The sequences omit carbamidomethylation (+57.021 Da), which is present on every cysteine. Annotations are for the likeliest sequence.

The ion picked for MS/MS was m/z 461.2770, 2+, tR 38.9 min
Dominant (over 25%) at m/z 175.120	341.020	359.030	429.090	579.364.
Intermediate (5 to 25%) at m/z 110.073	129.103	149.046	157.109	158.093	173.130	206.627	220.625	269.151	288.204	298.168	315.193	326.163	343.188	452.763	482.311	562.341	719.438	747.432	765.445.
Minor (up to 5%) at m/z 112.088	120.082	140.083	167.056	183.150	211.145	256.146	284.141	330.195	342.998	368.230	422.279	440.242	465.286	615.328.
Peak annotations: [(112.088, "Imm-R-NH3"), (157.109, "y(1)-H2O"), (158.093, "y(1)-NH3"), (175.120, "y(1)"), (269.151, "b(4)++"), (288.204, "y(2)"), (315.193, "a(2)"), (326.163, "b(2)-NH3"), (343.188, "b(2)"), (368.230, "y(3)-NH3"), (440.242, "b(3)"), (452.763, "p-NH3++"), (465.286, "y(4)-NH3"), (482.311, "y(4)"), (562.341, "y(5)-NH3"), (579.364, "y(5)"), (719.438, "a(6)"), (747.432, "b(6)"), (765.445, "y(6)")]
Call: RWPPPLR (firm)
Theoretical neutral mass: 920.5345 Da; Precursor mass error: +5.4 ppm; Protein: Intraflagellar transport protein 122 homolog (IFT122, Q9HBG6); Residues: 1185-1191; Taxon: Homo sapiens; Observed mass: 920.539 Da; Order not shown by the fragments: none

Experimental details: The sample analysed here came from Homo sapiens. Enzymatic digestion was performed using trypsin. Method used for fragmentation: HCD.